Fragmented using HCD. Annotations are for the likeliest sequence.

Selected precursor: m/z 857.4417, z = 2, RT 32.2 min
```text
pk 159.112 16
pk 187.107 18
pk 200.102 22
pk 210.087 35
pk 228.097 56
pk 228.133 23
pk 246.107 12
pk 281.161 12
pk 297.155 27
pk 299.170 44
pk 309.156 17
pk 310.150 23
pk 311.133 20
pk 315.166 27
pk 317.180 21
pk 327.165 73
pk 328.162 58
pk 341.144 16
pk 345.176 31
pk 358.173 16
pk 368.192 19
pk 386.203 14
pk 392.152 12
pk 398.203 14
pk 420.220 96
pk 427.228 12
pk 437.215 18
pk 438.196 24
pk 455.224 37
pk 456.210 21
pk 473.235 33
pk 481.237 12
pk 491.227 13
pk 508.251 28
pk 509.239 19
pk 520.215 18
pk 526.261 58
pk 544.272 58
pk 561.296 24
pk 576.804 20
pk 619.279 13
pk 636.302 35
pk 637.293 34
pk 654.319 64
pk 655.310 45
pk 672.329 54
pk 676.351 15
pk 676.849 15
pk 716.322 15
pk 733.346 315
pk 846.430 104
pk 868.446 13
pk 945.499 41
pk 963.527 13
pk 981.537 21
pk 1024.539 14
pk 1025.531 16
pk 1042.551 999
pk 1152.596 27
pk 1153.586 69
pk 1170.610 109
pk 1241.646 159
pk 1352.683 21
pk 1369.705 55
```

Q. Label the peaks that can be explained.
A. y4 (420.220); y7 (733.346); y8 (846.430); y9 (945.499); y10 (1042.551); y11 (1170.610); y12 (1241.646); y13 (1369.705); b3 (246.107); b4 (345.176); b5 (473.235); b6 (544.272); b7 (672.329); b9 (868.446); b10 (981.537); y7-NH3 (716.322); y10-H2O (1024.539); y10-NH3 (1025.531); y11-H2O (1152.596); y11-NH3 (1153.586); y11-H2O²⁺ (576.804); y13-NH3 (1352.683); y13-H2O²⁺ (676.351); y13-NH3²⁺ (676.849); b3-H2O (228.097); b4-H2O (327.165); b5-H2O (455.224); b5-NH3 (456.210); b6-H2O (526.261); b7-H2O (654.319); b7-NH3 (655.310); b10-H2O (963.527); a4 (317.180); internal SV-CO (159.112); internal SV (187.107); internal QA (200.102); internal VQ (228.133); internal AQP (297.155); internal VQA (299.170); internal SVQ (315.166); internal QAQ (328.162); internal SVQA (386.203); internal VQAQ (427.228)

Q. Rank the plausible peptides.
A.
1. GTSVQAQPVLPTDSASR 0.99

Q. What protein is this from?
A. Brevican core protein (BCAN, Q96GW7), residues 622 to 638.

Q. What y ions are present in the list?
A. y4, y7, y8, y9, y10, y11, y12 and y13.